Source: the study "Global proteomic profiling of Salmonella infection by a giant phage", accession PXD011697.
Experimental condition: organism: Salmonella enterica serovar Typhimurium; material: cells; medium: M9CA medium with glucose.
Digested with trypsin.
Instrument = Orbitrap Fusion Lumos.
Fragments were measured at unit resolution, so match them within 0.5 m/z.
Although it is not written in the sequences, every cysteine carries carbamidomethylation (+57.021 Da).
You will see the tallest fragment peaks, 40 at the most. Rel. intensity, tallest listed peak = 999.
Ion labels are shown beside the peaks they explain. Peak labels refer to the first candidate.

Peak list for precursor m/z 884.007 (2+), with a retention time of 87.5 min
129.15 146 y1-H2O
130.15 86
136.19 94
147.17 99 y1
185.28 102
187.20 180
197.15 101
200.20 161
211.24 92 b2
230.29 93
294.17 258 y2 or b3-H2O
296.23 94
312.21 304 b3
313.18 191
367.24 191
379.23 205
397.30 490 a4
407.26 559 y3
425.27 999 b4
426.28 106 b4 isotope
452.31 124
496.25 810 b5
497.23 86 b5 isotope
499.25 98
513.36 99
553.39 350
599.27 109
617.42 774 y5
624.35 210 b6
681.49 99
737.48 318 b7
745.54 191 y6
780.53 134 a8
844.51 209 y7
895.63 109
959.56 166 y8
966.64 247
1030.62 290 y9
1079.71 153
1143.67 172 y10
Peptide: [Gln->pyro-Glu]-QVTIAQLADVKPLLM[Oxidation]K - 0.99
Mods: cyclisation to pyroglutamate on the N-terminus and oxidation on M15 | Matched intensity: 69% | Measured neutral mass: 1765.999 Da | Stretches of unproven order: Q1-V2, P12-L13, L14-M15